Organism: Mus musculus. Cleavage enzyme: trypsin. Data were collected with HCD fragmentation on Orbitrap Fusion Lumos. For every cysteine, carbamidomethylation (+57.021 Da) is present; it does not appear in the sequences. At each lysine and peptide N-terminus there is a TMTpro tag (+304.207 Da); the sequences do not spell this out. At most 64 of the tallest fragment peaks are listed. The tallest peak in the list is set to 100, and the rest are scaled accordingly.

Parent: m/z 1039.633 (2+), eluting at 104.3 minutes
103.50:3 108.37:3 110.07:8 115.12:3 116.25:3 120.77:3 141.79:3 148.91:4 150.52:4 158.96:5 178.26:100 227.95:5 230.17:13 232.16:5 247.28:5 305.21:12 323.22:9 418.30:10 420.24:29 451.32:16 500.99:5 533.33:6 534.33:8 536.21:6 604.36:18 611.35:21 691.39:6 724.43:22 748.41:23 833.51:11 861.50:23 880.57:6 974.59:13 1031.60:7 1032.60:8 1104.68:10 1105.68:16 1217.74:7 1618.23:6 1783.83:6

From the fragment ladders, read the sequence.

Converting the precursor at m/z 1039.633 (2+) to neutral mass gives 2077.251 Da.

The y series goes from the C-terminus, and its starting value is water plus a proton (19.018):
y1 451.32: +432.30 = K(+304.21)
y2 611.35: +160.03 = C(+57.02)
y3 724.43: +113.08 = L/I
y? 1104.68: +380.25 = an open gap
y? 1217.74: +113.06 = L/I
What remains between the final y ion and the whole peptide (MH+)? 860.52 = an open gap

Starting from a proton (1.007), the b series reads from the N-terminus:
b1 420.24: +419.23 = D with the terminal +304.21
b2 533.33: +113.09 = L/I
b3 604.36: +71.03 = A
b4 691.39: +87.03 = S
b5 748.41: +57.02 = G
b6 861.50: +113.09 = L/I
b7 974.59: +113.09 = L/I
b8 1031.60: +57.01 = G

Across the two ladders, b 1031.60 to the complement of y 724.43: 323.24 = an open gap

Result: DLASGLLG[323.24 Da]LCK, incomplete where a mass is shown. I and L are not distinguished.

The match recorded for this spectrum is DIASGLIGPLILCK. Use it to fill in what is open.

PLI accounts for the 323.24 gap (calc. 323.221).
Peptide mass: 2077.247 Da (calculated).

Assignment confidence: 0.99
Assignments: 451.32: y1, 611.35: y2, 724.43: y3, 1104.68: y7, 1217.74: y8, 420.24: b1, 533.33: b2, 604.36: b3, 691.39: b4, 748.41: b5, 861.50: b6, 974.59: b7, 1031.60: b8, 833.51: a6, 305.21: cleaved tag, 1032.60: b8 isotope